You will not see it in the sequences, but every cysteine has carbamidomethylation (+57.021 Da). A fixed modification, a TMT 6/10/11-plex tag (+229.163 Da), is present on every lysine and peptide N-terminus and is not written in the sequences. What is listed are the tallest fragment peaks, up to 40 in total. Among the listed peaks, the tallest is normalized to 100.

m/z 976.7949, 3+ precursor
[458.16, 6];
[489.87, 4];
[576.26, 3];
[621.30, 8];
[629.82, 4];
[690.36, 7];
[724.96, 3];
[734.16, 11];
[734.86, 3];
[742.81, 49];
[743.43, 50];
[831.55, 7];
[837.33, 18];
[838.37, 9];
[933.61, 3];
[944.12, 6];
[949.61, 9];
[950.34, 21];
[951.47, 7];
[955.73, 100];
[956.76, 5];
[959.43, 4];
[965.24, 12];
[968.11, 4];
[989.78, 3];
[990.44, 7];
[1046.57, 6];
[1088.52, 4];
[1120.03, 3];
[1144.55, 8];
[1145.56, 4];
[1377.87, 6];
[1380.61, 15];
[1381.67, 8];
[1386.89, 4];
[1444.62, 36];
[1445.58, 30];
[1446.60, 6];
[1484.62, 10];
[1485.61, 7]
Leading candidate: VEYPIM(+15.99)YSTDPENGHIFNCIQR, probable
Mods: oxidation on M6
Molecular formula: C126[13C]4H195N32[15N]O40S2
Precursor error: -5.3 ppm
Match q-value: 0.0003
From protein: Glutathione S-transferase 3, mitochondrial (MGST3, O14880)
Position in protein: 38-59
Species: Homo sapiens
Precursor neutral mass: 2927.363 Da
Matched peaks: y12(2+) at 742.81; b10 at 1444.62; b10 13C at 1445.58; y7 at 950.34; y6 at 837.33; y12-H2O(2+) or y12-NH3(2+) at 734.16; y12 at 1484.62; y6 13C at 838.37; b3 at 621.30; y9 at 1144.55; b5 at 831.55; y12 13C at 1485.61; y7 13C at 951.47; b15(2+) at 990.44; b16(2+) at 1046.57; b2 at 458.16; b21(2+) at 1377.87; y10(2+) at 629.82; y4 at 576.26; b17(2+) at 1120.03

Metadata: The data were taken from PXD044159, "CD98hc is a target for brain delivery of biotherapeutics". Derived from Homo sapiens. Enzymatic digestion was performed using trypsin. Instrument = Orbitrap Fusion; fragmentation = CID. Fragments were measured at unit resolution, so match them within 0.5 m/z.